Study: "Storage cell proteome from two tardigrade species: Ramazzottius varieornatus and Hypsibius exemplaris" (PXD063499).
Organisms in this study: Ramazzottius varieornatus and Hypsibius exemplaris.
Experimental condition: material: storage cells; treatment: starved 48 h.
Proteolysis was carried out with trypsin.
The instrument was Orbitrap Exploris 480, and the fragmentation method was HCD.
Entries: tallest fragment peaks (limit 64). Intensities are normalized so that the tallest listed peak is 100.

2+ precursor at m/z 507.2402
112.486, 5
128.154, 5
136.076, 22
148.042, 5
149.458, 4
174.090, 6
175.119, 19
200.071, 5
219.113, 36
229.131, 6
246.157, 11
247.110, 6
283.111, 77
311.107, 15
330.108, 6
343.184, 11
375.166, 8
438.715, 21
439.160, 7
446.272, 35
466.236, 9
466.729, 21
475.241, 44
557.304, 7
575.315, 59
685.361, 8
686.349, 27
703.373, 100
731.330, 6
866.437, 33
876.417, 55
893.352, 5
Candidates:
#1 M(ox)YQESLAR, high, 99%
Calculated mass: 1012.4648 Da | Bonds covered: 6 of 7 | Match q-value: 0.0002 | Protein's organism: Ramazzottius varieornatus | Residues whose order the peaks leave open: S5-L6
Fragment ions:
112.486, 5 ?
128.154, 5 ?
136.076, 22 immonium Y
148.042, 5 ?
149.458, 4 ?
174.090, 6 ?
175.119, 19 y1
200.071, 5 ?
219.113, 36 ?
229.131, 6 y2-NH3
246.157, 11 y2
247.110, 6 b2-CH4SO
283.111, 77 a2
311.107, 15 b2
330.108, 6 ?
343.184, 11 y6-H2O²⁺
375.166, 8 b3-CH4SO
438.715, 21 ?
439.160, 7 b3
446.272, 35 y4
466.236, 9 ?
466.729, 21 ?
475.241, 44 parent-CH4SO²⁺
557.304, 7 y5-H2O
575.315, 59 y5
685.361, 8 y6-H2O
686.349, 27 y6-NH3
703.373, 100 y6
731.330, 6 ?
866.437, 33 y7
876.417, 55 ?
893.352, 5 ?